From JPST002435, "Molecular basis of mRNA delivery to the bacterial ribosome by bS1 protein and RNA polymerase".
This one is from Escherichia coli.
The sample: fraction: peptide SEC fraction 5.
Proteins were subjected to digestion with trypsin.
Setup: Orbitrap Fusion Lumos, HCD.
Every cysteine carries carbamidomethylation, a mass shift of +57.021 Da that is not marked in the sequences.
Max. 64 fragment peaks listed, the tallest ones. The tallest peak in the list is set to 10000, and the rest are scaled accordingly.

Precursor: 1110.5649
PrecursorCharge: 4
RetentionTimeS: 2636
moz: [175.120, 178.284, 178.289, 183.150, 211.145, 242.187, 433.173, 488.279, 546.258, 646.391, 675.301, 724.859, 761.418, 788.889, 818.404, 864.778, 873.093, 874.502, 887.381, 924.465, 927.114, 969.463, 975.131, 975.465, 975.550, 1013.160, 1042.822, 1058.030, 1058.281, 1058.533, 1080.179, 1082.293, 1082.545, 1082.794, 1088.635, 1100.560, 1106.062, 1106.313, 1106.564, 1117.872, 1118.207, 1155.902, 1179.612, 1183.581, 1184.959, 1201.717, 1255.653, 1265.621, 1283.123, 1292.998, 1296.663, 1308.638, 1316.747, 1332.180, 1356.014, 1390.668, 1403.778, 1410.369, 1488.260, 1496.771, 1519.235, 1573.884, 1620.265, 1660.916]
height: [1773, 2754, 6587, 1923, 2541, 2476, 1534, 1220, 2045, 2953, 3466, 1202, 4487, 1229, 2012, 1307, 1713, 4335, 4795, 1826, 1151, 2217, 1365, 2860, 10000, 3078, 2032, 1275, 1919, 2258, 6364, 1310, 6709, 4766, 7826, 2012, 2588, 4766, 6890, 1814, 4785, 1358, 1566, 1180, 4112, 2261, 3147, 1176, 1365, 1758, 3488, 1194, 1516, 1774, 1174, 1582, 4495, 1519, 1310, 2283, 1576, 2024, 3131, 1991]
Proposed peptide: LPYGDEPDPITHLQTVAPHHAYYYSGISDILTLDETIKR (99%)
PTMs: none; Calculated mass: 4438.2121 Da; Matched intensity: 73%; Protein: Uncharacterized protein YjjI (yjjI, P37342); Location: 393-431; Protein's organism: Escherichia coli; Measured neutral mass: 4438.230 Da; Residues whose order the peaks leave open: G4-D5, P7-D8, P9-L13, T15-V16, P18-H19, H20-Y22, E35-K38
Annotation: 175.120: y1, 183.150: a2, 211.145: b2, 242.187: int. IK, 433.173: int. PYGD, 488.279: y8 2+, 546.258: b5, 646.391: y5, 675.301: b6, 724.859: b13 2+, 761.418: y6, 788.889: b14 2+, 818.404: b22 3+, 864.778: y22 3+, 874.502: y7, 887.381: b8, 924.465: b17 2+, 927.114: b24 3+, 975.131: b26 3+, 975.465: b26 3+ isotope, 975.550: y8, 1058.030: y37 4+, 1058.281: y37 4+ isotope, 1058.533: y37 4+ 2nd isotope, 1080.179: b29 3+, 1082.293: y38 4+, 1088.635: y9, 1106.062: precursor-H2O 4+, 1106.313: precursor-NH3 4+, 1106.564: precursor-NH3 4+ isotope, 1117.872: b30 3+, 1118.207: b30 3+ isotope, 1179.612: y20 2+, 1184.959: y31 3+, 1201.717: y10, 1255.653: y33 3+, 1296.663: y22 2+, 1308.638: b23 2+, 1316.747: y11, 1332.180: y23 2+, 1356.014: y36 3+, 1403.778: y12, 1410.369: y37 3+, 1573.884: y14, 1660.916: y15